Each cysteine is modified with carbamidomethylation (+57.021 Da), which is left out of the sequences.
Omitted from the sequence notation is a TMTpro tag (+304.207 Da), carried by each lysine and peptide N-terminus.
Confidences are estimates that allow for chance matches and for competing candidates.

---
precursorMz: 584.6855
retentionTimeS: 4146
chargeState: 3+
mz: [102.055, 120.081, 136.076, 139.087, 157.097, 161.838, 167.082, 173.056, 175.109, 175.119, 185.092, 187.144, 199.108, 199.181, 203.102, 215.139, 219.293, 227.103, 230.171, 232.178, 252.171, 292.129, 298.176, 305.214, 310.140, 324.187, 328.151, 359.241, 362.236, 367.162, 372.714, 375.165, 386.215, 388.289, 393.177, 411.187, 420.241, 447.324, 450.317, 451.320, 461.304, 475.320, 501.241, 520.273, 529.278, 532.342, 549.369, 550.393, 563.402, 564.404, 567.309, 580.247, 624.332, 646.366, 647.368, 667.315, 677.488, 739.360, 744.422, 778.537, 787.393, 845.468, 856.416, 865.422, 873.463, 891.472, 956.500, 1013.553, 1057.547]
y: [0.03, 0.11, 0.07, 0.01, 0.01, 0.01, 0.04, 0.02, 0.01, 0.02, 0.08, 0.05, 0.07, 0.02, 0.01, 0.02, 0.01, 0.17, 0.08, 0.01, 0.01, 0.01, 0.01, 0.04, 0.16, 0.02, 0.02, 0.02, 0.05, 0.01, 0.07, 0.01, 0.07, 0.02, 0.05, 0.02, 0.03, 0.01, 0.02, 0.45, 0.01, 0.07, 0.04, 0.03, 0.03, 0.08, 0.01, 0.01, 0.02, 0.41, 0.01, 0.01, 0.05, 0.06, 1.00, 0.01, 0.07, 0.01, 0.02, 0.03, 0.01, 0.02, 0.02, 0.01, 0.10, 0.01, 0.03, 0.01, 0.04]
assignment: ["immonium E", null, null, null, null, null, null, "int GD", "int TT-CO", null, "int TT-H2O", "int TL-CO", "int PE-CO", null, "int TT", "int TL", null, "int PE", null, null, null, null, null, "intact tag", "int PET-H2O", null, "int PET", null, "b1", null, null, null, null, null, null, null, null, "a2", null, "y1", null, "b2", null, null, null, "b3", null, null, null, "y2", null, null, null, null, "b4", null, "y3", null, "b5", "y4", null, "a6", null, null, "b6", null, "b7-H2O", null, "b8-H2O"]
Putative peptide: GLGDPETTLLK
How sure: high, 99%
Close rivals: none in contention
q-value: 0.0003
Taxon: Arabidopsis thaliana
Residues the ladder does not order: none

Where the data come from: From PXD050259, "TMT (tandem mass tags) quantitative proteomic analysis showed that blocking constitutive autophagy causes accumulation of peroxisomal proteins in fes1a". This one is from Arabidopsis thaliana. Sample details: material: seedlings; medium: MS solid medium. Peptides were generated by digestion with trypsin. Instrument used: Q Exactive HF. Fragmentation used: HCD.